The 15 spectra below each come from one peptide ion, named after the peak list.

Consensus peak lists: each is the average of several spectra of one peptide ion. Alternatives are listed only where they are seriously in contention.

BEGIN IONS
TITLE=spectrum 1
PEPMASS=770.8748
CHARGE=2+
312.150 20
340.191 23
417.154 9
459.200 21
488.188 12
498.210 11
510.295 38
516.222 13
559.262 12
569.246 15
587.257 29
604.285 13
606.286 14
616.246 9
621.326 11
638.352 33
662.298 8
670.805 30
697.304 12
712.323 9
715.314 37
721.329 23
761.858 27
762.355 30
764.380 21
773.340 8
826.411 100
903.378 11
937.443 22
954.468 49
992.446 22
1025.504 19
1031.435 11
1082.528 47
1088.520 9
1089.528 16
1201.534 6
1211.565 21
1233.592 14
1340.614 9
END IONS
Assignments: 340.191 (y3 +AIH), 510.295 (y5 +GL), 638.352 (y6 +Q), 826.411 (y8 +GM), 954.468 (y9 +Q), 1025.504 (y10 +A), 1082.528 (y11 +G), 1211.565 (y12 +E), 606.286 (y12^2+), 1340.614 (y13 +E), 670.805 (y13^2+), 721.329 (y14^2+ +T), 459.200 (b4), 516.222 (b5 +G), 587.257 (b6 +A), 715.314 (b7 +Q), 903.378 (b9 +GM), 1031.435 (b10 +Q), 1201.534 (b12 +GL), 621.326 (y6-17), 937.443 (y9-17), 662.298 (y13-17^2+), 712.323 (y14-18^2+), 312.150 (b3-18), 498.210 (b5-18), 569.246 (b6-18), 697.304 (b7-18), 559.262 (a6), 761.858 (parent-18^2+), 762.355 (parent-17^2+), 417.154 (int TEEG)
Possible identities:
1. VTEEGAQGMQGLAIH [near certain, 99%]
Chemical formula: C64H105N19O23S | Share of listed intensity explained: 86% | Backbone bonds with an ion: 10 of 14

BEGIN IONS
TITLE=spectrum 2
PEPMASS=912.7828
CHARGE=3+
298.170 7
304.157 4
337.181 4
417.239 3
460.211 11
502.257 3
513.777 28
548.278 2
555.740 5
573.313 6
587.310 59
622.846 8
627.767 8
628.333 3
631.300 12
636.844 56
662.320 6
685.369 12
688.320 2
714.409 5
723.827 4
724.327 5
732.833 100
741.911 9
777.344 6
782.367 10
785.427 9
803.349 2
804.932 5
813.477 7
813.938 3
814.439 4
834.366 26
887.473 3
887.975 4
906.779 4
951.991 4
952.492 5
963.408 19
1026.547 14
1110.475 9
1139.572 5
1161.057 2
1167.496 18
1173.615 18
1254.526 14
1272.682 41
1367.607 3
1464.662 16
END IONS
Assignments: 304.157 (y2 +ER), 417.239 (y3 +I), 548.278 (y4 +M), 662.320 (y5 +N), 777.344 (y6 +D), 834.366 (y7 +G), 963.408 (y8 +E), 1110.475 (y9 +F), 555.740 (y9^2+), 1167.496 (y10 +G), 1254.526 (y11 +S), 627.767 (y11^2+), 1367.607 (y12 +I), 1464.662 (y13 +P), 732.833 (y13^2+), 782.367 (y14^2+ +V), 685.369 (b12^2+), 741.911 (b13^2+ +I), 785.427 (b14^2+ +S), 813.938 (b15^2+ +G), 887.473 (b16^2+ +F), 951.991 (b17^2+ +E), 723.827 (y13-18^2+), 724.327 (y13-17^2+), 804.932 (b15-18^2+), 906.779 (parent-18^3+), 298.170 (int PIS), 502.257 (int PISGF), 631.300 (int PISGFE), 814.439 (b15^2+ isotope), 887.975 (b16^2+ isotope), 952.492 (b17^2+ isotope)
Possible identities:
1. [Acetyl]-VGYNPDKIPFVPISGFEGDNMIER [very likely, 90%]
2. VGYNPDK[Acetyl]IPFVPISGFEGDNMIER [long shot, 5%]
Chemical formula: C124H186N30O38S | Share of listed intensity explained: 56% | Backbone bonds with an ion: 13 of 23

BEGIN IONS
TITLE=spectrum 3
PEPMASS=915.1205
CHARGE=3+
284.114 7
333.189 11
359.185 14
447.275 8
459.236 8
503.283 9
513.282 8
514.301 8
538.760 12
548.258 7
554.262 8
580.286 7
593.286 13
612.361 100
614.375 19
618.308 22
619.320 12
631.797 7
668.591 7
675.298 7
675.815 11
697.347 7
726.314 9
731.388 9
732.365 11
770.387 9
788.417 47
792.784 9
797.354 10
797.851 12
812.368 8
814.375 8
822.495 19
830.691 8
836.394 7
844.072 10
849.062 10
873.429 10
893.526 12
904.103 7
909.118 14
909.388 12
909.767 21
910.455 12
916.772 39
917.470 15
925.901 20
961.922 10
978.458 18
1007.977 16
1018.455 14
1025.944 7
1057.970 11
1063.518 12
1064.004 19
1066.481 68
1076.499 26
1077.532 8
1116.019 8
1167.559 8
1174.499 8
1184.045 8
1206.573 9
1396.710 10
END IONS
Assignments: 333.189 (y3 +ASR), 503.283 (y5 +GL), 618.308 (y6 +D), 731.388 (y7 +L), 788.417 (y8 +G), 1076.499 (y10 +C[Carbamidomethyl]Q), 538.760 (y10^2+), 631.797 (y11^2+ +W), 675.298 (y12^2+ +S), 925.901 (y17^2+), 1066.481 (y20^2+ +PLA), 1116.019 (y21^2+ +V), 513.282 (b5), 612.361 (b6 +V), 822.495 (b8 +PL), 893.526 (b9 +A), 447.275 (b9^2+), 978.458 (b18^2+), 1063.518 (b20^2+ +GL), 770.387 (y8-18), 1057.970 (y20-17^2+), 732.365 (b15-18^2+), 909.118 (parent-18^3+), 619.320 (y6 isotope), 1064.004 (b20^2+ isotope)
Possible identities:
1. VDKGLVPLAGSNNESWC[Carbamidomethyl]QGLDGLASR [very likely, 90%]
Chemical formula: C116H187N35O40S | Share of listed intensity explained: 54% | Backbone bonds with an ion: 12 of 25

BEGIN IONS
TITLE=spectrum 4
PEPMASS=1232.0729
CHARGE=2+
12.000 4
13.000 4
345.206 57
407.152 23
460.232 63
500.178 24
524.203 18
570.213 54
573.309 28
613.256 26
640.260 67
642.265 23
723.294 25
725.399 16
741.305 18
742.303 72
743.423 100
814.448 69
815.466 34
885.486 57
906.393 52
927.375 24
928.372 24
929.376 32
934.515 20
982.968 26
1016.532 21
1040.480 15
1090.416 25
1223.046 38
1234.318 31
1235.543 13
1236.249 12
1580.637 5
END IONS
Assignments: 345.206 (y3 +PTK), 460.232 (y4 +D), 573.309 (y5 +I), 743.423 (y7 +GI), 814.448 (y8 +A), 885.486 (y9 +A), 1016.532 (y10 +M), 1040.480 (y20^2+), 640.260 (b6), 741.305 (b7 +T), 927.375 (b9 +GQ[Deamidated]), 1090.416 (b10 +Y), 725.399 (y7-18), 723.294 (b7-18), 1223.046 (parent-18^2+), 928.372 (b9 isotope)
Possible identities:
1. YGYNAATGQ[Deamidated]YEDLMAAGIIDPTK [very likely, 85%]
2. YGYN[Deamidated]AATGQYEDLMAAGIIDPTK [long shot, 15%]
Chemical formula: C109H163N25O38S | Share of listed intensity explained: 58% | Backbone bonds with an ion: 12 of 22

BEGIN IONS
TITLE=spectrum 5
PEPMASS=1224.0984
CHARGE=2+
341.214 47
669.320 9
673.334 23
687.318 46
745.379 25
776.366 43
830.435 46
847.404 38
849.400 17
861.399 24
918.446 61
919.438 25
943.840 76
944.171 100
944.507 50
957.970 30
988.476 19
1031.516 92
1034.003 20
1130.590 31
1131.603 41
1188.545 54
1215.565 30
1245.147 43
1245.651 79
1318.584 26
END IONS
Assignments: 745.379 (y6), 988.476 (y8 +QD), 1188.545 (y10 +AE), 776.366 (b9), 847.404 (b10 +A), 918.446 (b11 +A), 1031.516 (b12 +I), 1130.590 (b13 +V), 919.438 (y17-18^2+), 687.318 (b8-18), 1215.565 (parent-17^2+), 1131.603 (b13 isotope)
Possible identities:
1. VSSSGSSIAAAIVEAEQDLEAQER [very likely, 90%]
Chemical formula: C100H167N29O42 | Share of listed intensity explained: 46% | Backbone bonds with an ion: 8 of 23

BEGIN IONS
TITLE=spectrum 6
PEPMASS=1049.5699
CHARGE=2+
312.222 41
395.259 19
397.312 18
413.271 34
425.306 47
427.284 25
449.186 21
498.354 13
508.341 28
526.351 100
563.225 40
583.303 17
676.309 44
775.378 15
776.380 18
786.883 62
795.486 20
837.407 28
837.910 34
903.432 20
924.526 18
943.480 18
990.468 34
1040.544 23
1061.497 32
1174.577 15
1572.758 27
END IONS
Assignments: 449.186 (y3 +NC[Carbamidomethyl]R), 563.225 (y4 +N), 676.309 (y5 +L), 775.378 (y6 +V), 903.432 (y7 +Q), 990.468 (y8 +S), 1061.497 (y9 +A), 1174.577 (y10 +L), 1572.758 (y14), 786.883 (y14^2+), 837.407 (y15^2+ +T), 943.480 (y17^2+ +VL), 312.222 (b3 +VIV), 425.306 (b4 +L), 526.351 (b5 +T), 795.486 (b8 +PTA), 924.526 (b9 +E), 508.341 (b5-18), 397.312 (a4), 498.354 (a5), 1040.544 (parent-18^2+), 427.284 (int IVLT), 583.303 (int PTAELA), 837.910 (y15^2+ isotope)
Possible identities:
1. VIVLTPTAELASQVLNNC[Carbamidomethyl]R [near certain, 99%]
Chemical formula: C90H156N26O29S | Share of listed intensity explained: 91% | Backbone bonds with an ion: 13 of 18

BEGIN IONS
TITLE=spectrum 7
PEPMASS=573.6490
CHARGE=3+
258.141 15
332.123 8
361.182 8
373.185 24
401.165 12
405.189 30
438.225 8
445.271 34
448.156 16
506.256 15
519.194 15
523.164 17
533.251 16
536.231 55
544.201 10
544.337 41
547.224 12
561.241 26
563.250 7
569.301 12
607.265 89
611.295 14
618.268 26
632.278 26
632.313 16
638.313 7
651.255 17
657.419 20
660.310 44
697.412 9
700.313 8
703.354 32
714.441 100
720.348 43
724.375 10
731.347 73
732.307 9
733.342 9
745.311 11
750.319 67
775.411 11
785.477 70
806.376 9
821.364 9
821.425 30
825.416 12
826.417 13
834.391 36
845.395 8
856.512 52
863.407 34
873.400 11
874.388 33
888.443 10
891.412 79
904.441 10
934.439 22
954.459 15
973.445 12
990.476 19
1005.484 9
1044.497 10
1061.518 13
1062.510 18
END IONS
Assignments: 445.271 (y4), 544.337 (y5 +V), 657.419 (y6 +L), 714.441 (y7 +G), 785.477 (y8 +A), 856.512 (y9 +A), 506.256 (b4), 750.319 (b6 +DE), 863.407 (b7 +L), 934.439 (b8 +A), 1005.484 (b9 +A), 697.412 (y7-17), 732.307 (b6-18), 845.395 (b7-18), 1044.497 (b10-18), 523.164 (int YDDE)
Possible identities:
1. VKYDDELAAGLVNAIK [near certain, 99%]
Chemical formula: C77H127N19O25 | Share of listed intensity explained: 33% | Backbone bonds with an ion: 8 of 15

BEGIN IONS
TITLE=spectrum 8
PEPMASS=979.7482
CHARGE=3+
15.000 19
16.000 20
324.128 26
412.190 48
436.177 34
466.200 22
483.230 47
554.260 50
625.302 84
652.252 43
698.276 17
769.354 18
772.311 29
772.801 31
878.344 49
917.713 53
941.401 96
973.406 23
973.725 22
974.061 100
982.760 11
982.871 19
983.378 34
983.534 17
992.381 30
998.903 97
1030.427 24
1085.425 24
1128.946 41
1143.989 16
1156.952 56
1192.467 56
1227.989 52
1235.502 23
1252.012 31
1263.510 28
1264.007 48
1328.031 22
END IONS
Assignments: 436.177 (y3 +EC[Carbamidomethyl]K), 652.252 (y5 +TD), 878.344 (y7 +PE), 992.381 (y8 +N), 1235.502 (y10 +KD), 698.276 (y11^2+ +C[Carbamidomethyl]), 998.903 (y16^2+), 1156.952 (y20^2+), 1192.467 (y21^2+ +A), 1227.989 (y22^2+ +A), 1263.510 (y23^2+ +A), 917.713 (y26^3+ +PGA), 412.190 (b4), 483.230 (b5 +A), 554.260 (b6 +A), 625.302 (b7 +A), 769.354 (b9 +GS), 941.401 (b11 +GD), 973.406 (b19^2+), 1030.427 (b20^2+ +N), 973.725 (parent-18^3+), 974.061 (parent-17^3+), 1264.007 (y23^2+ isotope)
Possible identities:
1. WPGAAAAGSGDPLEDFC[Carbamidomethyl]KDNPETDEC[Carbamidomethyl]K [very likely, 85%]
2. anything else [long shot, 15%]
Chemical formula: C123H181N33O47S2 | Share of listed intensity explained: 75% | Backbone bonds with an ion: 13 of 26

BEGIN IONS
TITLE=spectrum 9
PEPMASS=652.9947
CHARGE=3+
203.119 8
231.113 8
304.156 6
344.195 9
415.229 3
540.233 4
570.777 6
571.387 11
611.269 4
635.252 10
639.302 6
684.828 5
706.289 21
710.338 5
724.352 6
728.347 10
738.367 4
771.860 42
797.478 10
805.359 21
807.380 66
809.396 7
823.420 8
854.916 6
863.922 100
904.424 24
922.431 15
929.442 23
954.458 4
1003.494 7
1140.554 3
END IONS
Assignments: 304.156 (y2 +ER), 635.252 (y5 +TDD), 706.289 (y6 +A), 805.359 (y7 +V), 904.424 (y8 +V), 1003.494 (y9 +V), 1140.554 (y10 +H), 570.777 (y10^2+), 684.828 (y12^2+ +LD), 728.347 (y13^2+ +S), 771.860 (y14^2+ +S), 807.380 (y15^2+ +A), 863.922 (y16^2+ +L), 929.442 (y17^2+ +M), 231.113 (b2 +VM), 344.195 (b3 +L), 415.229 (b4 +A), 954.458 (b9), 854.916 (y16-18^2+), 203.119 (a2)
Possible identities:
1. VMLASSLDHVVVATDDER [near certain, 99%]
Chemical formula: C82H137N23O30S | Share of listed intensity explained: 83% | Backbone bonds with an ion: 13 of 17 | Species: Zea mays

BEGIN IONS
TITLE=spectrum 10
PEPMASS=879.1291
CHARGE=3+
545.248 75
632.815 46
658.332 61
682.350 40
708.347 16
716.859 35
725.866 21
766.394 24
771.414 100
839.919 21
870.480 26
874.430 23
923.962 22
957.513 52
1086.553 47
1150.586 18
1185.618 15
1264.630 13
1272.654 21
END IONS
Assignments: 545.248 (y5), 658.332 (y6 +L), 771.414 (y7 +I), 870.480 (y8 +V), 957.513 (y9 +S), 1086.553 (y10 +E), 1185.618 (y11 +V), 1272.654 (y12 +S), 1150.586 (b10), 1264.630 (b11 +N), 632.815 (b11^2+), 682.350 (b12^2+ +V), 725.866 (b13^2+ +S), 839.919 (b15^2+ +VE), 716.859 (b13-18^2+), 766.394 (b14-18^2+), 874.430 (b16-18^2+), 923.962 (b17-18^2+)
Possible identities:
1. VTWALTHNNLNVSVESVILPDGEK [very likely, 90%]
Chemical formula: C117H187N31O38 | Share of listed intensity explained: 98% | Backbone bonds with an ion: 10 of 23

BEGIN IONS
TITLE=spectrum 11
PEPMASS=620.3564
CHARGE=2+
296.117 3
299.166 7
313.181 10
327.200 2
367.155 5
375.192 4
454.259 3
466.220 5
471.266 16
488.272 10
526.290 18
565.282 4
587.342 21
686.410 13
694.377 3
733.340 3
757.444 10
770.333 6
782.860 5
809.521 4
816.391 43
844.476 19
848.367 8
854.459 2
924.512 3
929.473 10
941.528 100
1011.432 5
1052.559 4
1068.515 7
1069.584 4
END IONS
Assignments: 375.192 (y3 +AER), 488.272 (y4 +L), 587.342 (y5 +V), 686.410 (y6 +V), 757.444 (y7 +A), 844.476 (y8 +S), 941.528 (y9 +P), 471.266 (y9^2+), 1069.584 (y10 +Q), 299.166 (b3 +VAQ), 1052.559 (y10-17), 526.290 (y10-18^2+), 466.220 (b5-17), 454.259 (int PSAVV)
Possible identities:
1. VAQPSAVVLAER [near certain, 99%]
Chemical formula: C54H94N16O17 | Share of listed intensity explained: 66% | Backbone bonds with an ion: 8 of 11

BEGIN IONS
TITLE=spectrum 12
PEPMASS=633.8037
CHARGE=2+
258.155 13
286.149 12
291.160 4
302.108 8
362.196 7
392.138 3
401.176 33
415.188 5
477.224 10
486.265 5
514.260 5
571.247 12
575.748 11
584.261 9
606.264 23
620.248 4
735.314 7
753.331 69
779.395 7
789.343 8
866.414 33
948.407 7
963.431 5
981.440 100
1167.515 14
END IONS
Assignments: 291.160 (y3 +SGK), 362.196 (y4 +A), 477.224 (y5 +D), 606.264 (y6 +E), 753.331 (y7 +F), 866.414 (y8 +I), 981.440 (y9 +D), 1167.515 (y10 +W), 584.261 (y10^2+), 286.149 (b2 +VW), 401.176 (b3 +D), 514.260 (b4 +I), 735.314 (y7-18), 963.431 (y9-18), 575.748 (y10-17^2+), 258.155 (a2), 486.265 (a4), 302.108 (int WD), 392.138 (int FED), 415.188 (int WDI)
Possible identities:
1. VWDIFEDASGK [near certain, 99%]
Chemical formula: C58H83N13O19 | Share of listed intensity explained: 91% | Backbone bonds with an ion: 8 of 10

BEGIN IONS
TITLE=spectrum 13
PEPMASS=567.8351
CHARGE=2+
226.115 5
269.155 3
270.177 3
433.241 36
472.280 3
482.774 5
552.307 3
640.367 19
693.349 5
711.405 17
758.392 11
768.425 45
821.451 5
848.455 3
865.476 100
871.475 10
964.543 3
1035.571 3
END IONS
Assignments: 472.280 (y4), 640.367 (y6 +AP), 711.405 (y7 +A), 768.425 (y8 +G), 865.476 (y9 +P), 433.241 (y9^2+), 964.543 (y10 +V), 482.774 (y10^2+), 1035.571 (y11 +A), 270.177 (b3 +VAV), 552.307 (y5-17), 848.455 (y9-17), 226.115 (int PGA)
Possible identities:
1. VAVPGAAPVTPR [near certain, 99%]
Chemical formula: C51H87N15O14 | Share of listed intensity explained: 88% | Backbone bonds with an ion: 7 of 11

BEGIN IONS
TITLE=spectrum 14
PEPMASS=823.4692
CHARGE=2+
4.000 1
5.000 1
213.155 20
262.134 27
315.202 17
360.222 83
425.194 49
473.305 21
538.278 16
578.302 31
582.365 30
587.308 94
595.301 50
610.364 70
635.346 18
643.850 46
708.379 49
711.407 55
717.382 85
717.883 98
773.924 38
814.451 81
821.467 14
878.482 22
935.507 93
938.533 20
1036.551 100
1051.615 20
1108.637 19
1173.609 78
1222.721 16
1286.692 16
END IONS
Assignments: 262.134 (y2 +DK), 425.194 (y3 +Y), 538.278 (y4 +L), 595.301 (y5 +G), 708.379 (y6 +L), 821.467 (y7 +L), 878.482 (y8 +G), 935.507 (y9 +G), 1036.551 (y10 +T), 1173.609 (y11 +H), 587.308 (y11^2+), 1286.692 (y12 +I), 643.850 (y12^2+), 717.382 (y13^2+ +F), 773.924 (y14^2+ +L), 213.155 (b2 +VL), 360.222 (b3 +F), 473.305 (b4 +I), 610.364 (b5 +H), 711.407 (b6 +T), 938.533 (b9 +GGL), 1051.615 (b10 +L), 1108.637 (b11 +G), 578.302 (y11-18^2+), 582.365 (a5), 814.451 (parent-18^2+), 717.883 (y13^2+ isotope)
Possible identities:
1. VLFIHTGGLLGLYDK [near certain, 99%]
Chemical formula: C79H124N18O20 | Share of listed intensity explained: 96% | Backbone bonds with an ion: 13 of 14

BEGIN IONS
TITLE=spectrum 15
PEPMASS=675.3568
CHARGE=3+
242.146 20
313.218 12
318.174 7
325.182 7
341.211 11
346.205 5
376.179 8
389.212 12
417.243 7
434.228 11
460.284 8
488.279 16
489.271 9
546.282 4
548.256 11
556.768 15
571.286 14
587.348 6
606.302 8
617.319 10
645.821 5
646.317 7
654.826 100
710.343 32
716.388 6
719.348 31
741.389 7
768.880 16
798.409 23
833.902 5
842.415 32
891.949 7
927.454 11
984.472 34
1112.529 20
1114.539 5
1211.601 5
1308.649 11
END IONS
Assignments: 434.228 (y4), 571.286 (y5 +H), 741.389 (y7 +GI), 798.409 (y8 +G), 927.454 (y9 +E), 984.472 (y10 +G), 1112.529 (y11 +Q), 556.768 (y11^2+), 1211.601 (y12 +V), 606.302 (y12^2+), 1308.649 (y13 +P), 654.826 (y13^2+), 719.348 (y14^2+ +E), 768.880 (y15^2+ +V), 842.415 (y16^2+ +F), 891.949 (y17^2+ +V), 242.146 (b3 +VAA), 341.211 (b4 +V), 488.279 (b5 +F), 587.348 (b6 +V), 716.388 (b7 +E), 548.256 (y11-17^2+), 645.821 (y13-18^2+), 646.317 (y13-17^2+), 710.343 (y14-18^2+), 833.902 (y16-17^2+), 313.218 (a4), 460.284 (a5), 318.174 (int AVF), 325.182 (int PVQ), 346.205 (int VFV), 376.179 (int FVE), 389.212 (int AAVF), 417.243 (int AVFV)
Possible identities:
1. VAAVFVEPVQGEGGIHSATR [near certain, 99%]
Chemical formula: C89H142N26O28 | Share of listed intensity explained: 95% | Backbone bonds with an ion: 13 of 19

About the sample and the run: Sampled organism(s): Zea mays. Fragmentation by CID.